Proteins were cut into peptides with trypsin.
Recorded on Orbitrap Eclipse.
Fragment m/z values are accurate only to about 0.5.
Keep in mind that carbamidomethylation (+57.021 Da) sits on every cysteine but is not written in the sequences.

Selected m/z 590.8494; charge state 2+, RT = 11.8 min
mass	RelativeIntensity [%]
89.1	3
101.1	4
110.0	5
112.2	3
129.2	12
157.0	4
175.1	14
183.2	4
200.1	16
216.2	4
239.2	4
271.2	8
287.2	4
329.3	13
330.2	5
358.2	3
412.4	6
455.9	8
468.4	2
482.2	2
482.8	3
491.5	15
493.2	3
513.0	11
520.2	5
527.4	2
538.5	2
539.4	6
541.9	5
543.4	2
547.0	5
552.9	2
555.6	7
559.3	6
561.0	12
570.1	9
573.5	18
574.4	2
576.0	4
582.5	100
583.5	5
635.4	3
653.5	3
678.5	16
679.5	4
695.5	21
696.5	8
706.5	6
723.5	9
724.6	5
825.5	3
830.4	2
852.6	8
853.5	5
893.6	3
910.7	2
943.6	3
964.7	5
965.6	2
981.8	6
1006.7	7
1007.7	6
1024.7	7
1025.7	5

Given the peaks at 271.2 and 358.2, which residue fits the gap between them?
The match is serine (S): gap 87.0, residue mass 87.0.

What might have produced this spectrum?
AQASKPLRPGR
Certainty: confident, 99%

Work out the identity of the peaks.
175.1 = y1, 329.3 = y3, 695.5 = y6, 412.4 = y7^2, 910.7 = y8, 455.9 = y8^2, 981.8 = y9, 491.5 = y9^2, 200.1 = b2, 271.2 = b3, 358.2 = b4, 696.5 = b7, 852.6 = b8, 1006.7 = b10, 893.6 = y8-NH3, 964.7 = y9-NH3, 183.2 = b2-NH3, 678.5 = b7-H2O or y6-NH3, 853.5 = b8 iso1, 965.6 = y9-NH3 iso1, 1007.7 = b10 iso1

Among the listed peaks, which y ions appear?
y1, y3, y6, y7, y8 and y9.

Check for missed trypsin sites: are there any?
Zero missed sites.

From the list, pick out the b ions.
b2, b3, b4, b7, b8 and b10.